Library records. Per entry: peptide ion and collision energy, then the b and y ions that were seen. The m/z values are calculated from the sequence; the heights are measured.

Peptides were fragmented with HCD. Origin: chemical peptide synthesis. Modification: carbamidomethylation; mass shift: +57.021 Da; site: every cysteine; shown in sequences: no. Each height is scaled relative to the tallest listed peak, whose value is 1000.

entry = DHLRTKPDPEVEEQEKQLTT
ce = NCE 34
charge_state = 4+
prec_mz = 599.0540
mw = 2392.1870
m/z | rel_int | assignment
120.066 | 820 | y1
221.113 | 180 | y2
253.093 | 410 | b2
366.177 | 90 | b3
376.214 | 150 | b6^2+
397.204 | 100 | b10^3+
424.741 | 210 | b7^2+
430.226 | 50 | b11^3+
473.241 | 210 | b12^3+
482.254 | 1000 | b8^2+
516.255 | 40 | b13^3+
522.278 | 80 | b4
595.302 | 480 | b10^2+
623.326 | 60 | b5
644.836 | 470 | b11^2+
687.340 | 270 | b17^3+
709.357 | 380 | b12^2+
725.034 | 90 | b18^3+
751.421 | 280 | b6
773.878 | 280 | b13^2+
837.908 | 180 | b14^2+
848.474 | 90 | b7
902.429 | 320 | b15^2+
963.501 | 450 | b8
966.477 | 120 | b16^2+

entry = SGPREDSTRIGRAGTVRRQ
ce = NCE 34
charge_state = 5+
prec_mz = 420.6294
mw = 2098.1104
m/z | rel_int | assignment
145.061 | 301 | b2
147.076 | 55 | y1
279.677 | 41 | y4^2+
303.178 | 110 | y2
315.190 | 55 | y8^3+
321.646 | 27 | b6^2+
330.201 | 55 | y5^2+
334.197 | 55 | y9^3+
358.712 | 137 | y6^2+
371.892 | 192 | y10^3+
394.230 | 466 | y7^2+
398.215 | 123 | b4
423.925 | 151 | y11^3+
486.618 | 110 | y13^3+
514.597 | 82 | b15^3+
524.961 | 55 | y14^3+
527.257 | 123 | b5
547.620 | 68 | b16^3+
567.975 | 82 | y15^3+
599.654 | 68 | b17^3+
642.284 | 1000 | b6

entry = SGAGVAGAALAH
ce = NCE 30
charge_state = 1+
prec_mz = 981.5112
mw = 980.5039
m/z | rel_int | assignment
156.077 | 620 | y1
227.114 | 570 | y2
340.198 | 550 | y3
372.188 | 180 | b5
411.235 | 580 | y4
443.225 | 300 | b6
539.294 | 600 | y6
571.283 | 480 | b8
610.331 | 560 | y7
642.321 | 1000 | b9
709.399 | 170 | y8
755.405 | 560 | b10
826.442 | 430 | b11

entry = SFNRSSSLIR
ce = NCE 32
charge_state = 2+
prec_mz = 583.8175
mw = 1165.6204
m/z | rel_int | assignment
175.119 | 1000 | y1
235.108 | 160 | b2
288.203 | 70 | y2
349.151 | 20 | b3
401.287 | 40 | y3
409.746 | 50 | y7^2+
440.220 | 30 | b8^2+
466.767 | 50 | y8^2+
488.319 | 70 | y4
496.762 | 10 | b9^2+
505.252 | 110 | b4
540.301 | 30 | y9^2+
592.284 | 30 | b5
662.383 | 450 | y6
679.316 | 30 | b6
766.348 | 190 | b7
879.432 | 510 | b8
992.516 | 410 | b9

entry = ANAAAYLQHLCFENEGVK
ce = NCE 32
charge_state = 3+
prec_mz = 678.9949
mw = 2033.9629
m/z | rel_int | assignment
147.113 | 170 | y1
186.087 | 1000 | b2
246.181 | 40 | y2
257.124 | 630 | b3
303.203 | 200 | y3
328.162 | 140 | b4
399.199 | 50 | b5
432.245 | 60 | y4
546.288 | 110 | y5
616.790 | 270 | y10^2+
675.331 | 70 | y6
680.819 | 90 | y11^2+
737.361 | 210 | y12^2+
818.893 | 400 | y13^2+
822.399 | 130 | y7
854.412 | 580 | y14^2+
889.930 | 370 | y15^2+
925.449 | 270 | y16^2+
982.430 | 350 | y8
1095.514 | 270 | y9
1232.573 | 280 | y10
1360.631 | 80 | y11
1473.715 | 40 | y12

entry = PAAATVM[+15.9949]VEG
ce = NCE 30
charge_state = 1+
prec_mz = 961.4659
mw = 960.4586
m/z | rel_int | assignment
169.097 | 365 | b2
240.134 | 986 | b3
304.150 | 95 | y3
311.171 | 811 | b4
412.219 | 946 | b5
451.186 | 365 | y4
511.287 | 878 | b6
550.254 | 81 | y5
658.323 | 1000 | b7
757.391 | 514 | b8
886.434 | 216 | b9

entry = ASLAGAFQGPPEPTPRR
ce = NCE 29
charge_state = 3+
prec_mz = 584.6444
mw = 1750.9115
m/z | rel_int | assignment
159.076 | 40 | b2
175.119 | 20 | y1
272.160 | 80 | b3
313.690 | 20 | y5^2+
343.198 | 40 | b4
475.264 | 70 | y8^2+
503.775 | 180 | y9^2+
567.804 | 100 | y10^2+
626.373 | 30 | y5
641.339 | 260 | y11^2+
676.857 | 140 | y12^2+
705.368 | 1000 | y13^2+
740.886 | 860 | y14^2+
797.428 | 200 | y15^2+
840.944 | 50 | y16^2+